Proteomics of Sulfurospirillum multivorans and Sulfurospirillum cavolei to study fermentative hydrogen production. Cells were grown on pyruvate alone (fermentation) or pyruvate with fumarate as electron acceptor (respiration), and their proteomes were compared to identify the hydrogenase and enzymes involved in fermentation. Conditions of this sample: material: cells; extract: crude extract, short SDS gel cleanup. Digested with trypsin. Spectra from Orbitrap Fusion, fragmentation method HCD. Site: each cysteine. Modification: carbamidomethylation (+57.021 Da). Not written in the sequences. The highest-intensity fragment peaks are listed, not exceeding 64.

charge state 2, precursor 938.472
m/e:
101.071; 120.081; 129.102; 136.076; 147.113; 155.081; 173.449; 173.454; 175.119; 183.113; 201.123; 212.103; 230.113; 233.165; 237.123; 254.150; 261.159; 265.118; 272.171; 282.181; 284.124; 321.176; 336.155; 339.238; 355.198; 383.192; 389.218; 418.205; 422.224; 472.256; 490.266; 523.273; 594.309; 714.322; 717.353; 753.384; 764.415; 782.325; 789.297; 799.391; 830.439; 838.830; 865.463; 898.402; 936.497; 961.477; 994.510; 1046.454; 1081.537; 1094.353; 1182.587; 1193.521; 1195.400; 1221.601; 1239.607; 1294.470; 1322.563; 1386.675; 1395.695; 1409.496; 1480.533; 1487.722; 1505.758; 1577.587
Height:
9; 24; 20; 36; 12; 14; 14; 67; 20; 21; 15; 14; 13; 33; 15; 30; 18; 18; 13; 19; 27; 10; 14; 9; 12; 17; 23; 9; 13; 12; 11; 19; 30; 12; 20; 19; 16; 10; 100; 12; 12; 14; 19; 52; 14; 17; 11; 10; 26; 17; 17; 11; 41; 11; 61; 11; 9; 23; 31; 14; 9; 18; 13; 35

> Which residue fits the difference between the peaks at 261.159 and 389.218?
That is a gap of 128.059, so it matches glutamine (Q) (residue mass 128.059).

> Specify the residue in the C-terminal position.
Residue: lysine (K).

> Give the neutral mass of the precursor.
It comes to 1874.929 Da, via (m/z − 1.00728) × 2.

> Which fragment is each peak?
147.113 is y1 +K; 321.176 is y3 +SS; 422.224 is y4 +T; 523.273 is y5 +T; 594.309 is y6 +A; 764.415 is y8 +GI; 865.463 is y9 +T; 994.510 is y10 +E; 1081.537 is y11 +S; 1182.587 is y12 +T; 1239.607 is y13 +G; 1386.675 is y14 +F; 1487.722 is y15 +T; 261.159 is b2 +FL; 389.218 is b3 +Q; 490.266 is b4 +T; 129.102 is y1-18; 1221.601 is y13-18; 799.391 is y16-18^2; 472.256 is b4-18; 233.165 is a2; 101.071 is immonium Q; 120.081 is immonium F

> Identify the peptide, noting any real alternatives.
FLQTFGTSETGIATTSSK [firm]

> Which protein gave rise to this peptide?
Long-chain-fatty-acid--CoA ligase (SMUL_3180, A0AA86AP88, Sulfurospirillum multivorans), residues 263 to 280.

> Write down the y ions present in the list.
y1, y3, y4, y5, y6, y8, y9, y10, y11, y12, y13, y14 and y15.

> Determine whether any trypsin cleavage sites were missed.
There are none.